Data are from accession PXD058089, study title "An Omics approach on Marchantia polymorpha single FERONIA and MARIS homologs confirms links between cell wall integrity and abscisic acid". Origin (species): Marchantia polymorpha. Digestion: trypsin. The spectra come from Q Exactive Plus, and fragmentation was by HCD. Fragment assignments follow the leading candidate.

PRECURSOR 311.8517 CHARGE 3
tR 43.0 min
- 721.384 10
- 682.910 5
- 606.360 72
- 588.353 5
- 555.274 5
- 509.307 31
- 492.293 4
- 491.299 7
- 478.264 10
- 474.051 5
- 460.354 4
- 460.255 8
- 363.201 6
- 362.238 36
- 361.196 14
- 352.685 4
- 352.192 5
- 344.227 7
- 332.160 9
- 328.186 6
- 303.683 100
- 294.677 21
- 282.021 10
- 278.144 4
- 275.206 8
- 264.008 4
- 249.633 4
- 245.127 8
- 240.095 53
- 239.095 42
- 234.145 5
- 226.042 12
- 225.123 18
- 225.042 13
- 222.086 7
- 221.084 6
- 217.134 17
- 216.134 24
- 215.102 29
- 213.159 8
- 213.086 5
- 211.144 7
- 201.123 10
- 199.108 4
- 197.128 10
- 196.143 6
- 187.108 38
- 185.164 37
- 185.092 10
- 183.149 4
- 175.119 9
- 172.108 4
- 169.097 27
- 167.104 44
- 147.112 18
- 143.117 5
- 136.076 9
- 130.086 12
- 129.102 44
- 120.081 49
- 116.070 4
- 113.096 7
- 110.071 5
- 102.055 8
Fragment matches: 120.081 = F immonium | 129.102 = y1-H2O | 130.086 = y1-NH3 | 147.112 = y1 | 185.092 = internal DP-CO | 185.164 = a2 | 187.108 = internal VD-CO | 213.086 = internal DP | 213.159 = b2 | 215.102 = internal VD | 216.134 = internal SK | 217.134 = internal PF-CO | 245.127 = internal PF | 275.206 = y2 | 294.677 = y5-H2O++ | 303.683 = y5++ | 328.186 = b3 | 332.160 = internal PFS | 344.227 = y3-H2O | 352.192 = y6-H2O++ | 352.685 = y6-NH3++ | 361.196 = y6++ | 362.238 = y3 | 363.201 = internal FSK | 460.255 = internal PFSK | 491.299 = y4-H2O | 509.307 = y4 | 588.353 = y5-H2O | 606.360 = y5 | 721.384 = y6
Call: IVDPFSKK
Confidence: very strong, 99%
Mods: none
Cleavages seen: 6 of 7
Measured neutral mass: 932.533 Da
Order not shown by the fragments: I1-V2